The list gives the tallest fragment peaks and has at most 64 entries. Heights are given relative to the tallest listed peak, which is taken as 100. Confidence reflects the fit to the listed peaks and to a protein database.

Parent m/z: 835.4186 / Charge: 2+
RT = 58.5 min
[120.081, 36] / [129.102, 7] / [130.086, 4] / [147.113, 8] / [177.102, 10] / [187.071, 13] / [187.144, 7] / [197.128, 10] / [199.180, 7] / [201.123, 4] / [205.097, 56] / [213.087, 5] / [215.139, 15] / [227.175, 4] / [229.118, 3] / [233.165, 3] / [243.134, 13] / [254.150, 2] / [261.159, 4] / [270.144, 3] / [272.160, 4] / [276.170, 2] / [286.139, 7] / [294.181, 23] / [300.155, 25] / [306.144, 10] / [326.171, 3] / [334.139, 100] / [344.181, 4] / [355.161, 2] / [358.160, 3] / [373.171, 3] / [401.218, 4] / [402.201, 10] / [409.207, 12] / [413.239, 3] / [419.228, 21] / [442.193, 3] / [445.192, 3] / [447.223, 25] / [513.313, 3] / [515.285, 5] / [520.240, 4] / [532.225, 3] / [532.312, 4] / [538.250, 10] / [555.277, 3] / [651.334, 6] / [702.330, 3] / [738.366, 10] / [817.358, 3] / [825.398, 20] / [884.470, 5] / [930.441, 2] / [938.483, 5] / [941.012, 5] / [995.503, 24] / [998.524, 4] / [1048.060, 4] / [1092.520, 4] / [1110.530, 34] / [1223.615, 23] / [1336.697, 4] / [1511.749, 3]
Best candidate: FGEIIDGLSSLEDFK
Match confidence: 0.99
Modifications: none
Cleavages seen: 13 of 14
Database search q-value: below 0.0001
Source protein: Heme uptake and utilization protein HuvZ (huvZ, B6EN22)
Taxon: Aliivibrio salmonicida
Precursor neutral mass: 1668.823 Da
Peaks accounted for: 334.139 (b3), 205.097 (b2), 120.081 (Imm-F), 1110.530 (y10), 300.155 (internal GEI), 447.223 (b4), 995.503 (y9), 1223.615 (y11), 294.181 (y2), 419.228 (a4), 825.398 (y7), 215.139 (internal EI-CO), 187.071 (internal GE), 243.134 (internal EI), 409.207 (y3), 306.144 (a3), 538.250 (y4), 738.366 (y6), 177.102 (a2), 147.113 (y1), 199.180 (internal II-CO), 129.102 (y1-H2O), 286.139 (internal IDG), 651.334 (y5), 938.483 (y8), 130.086 (y1-NH3), 520.240 (y4-H2O), 1336.697 (y12), 201.123 (internal LS), 1092.520 (y10-H2O), 227.175 (internal II), 413.239 (internal GEII), 373.171 (internal DGLS), 229.118 (internal ID), 358.160 (internal LED), 445.192 (internal SLED), 276.170 (y2-H2O)

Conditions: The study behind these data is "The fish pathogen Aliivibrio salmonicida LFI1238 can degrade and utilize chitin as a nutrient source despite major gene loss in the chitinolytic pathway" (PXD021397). organism=Aliivibrio salmonicida LFI1238. Sample details: strain: LFI1238; medium: minimal medium with 1% beta-chitin as sole carbon source; time: mid-exponential phase. The proteins were cleaved with trypsin. Fragmentation was carried out by HCD, with Q Exactive as the instrument.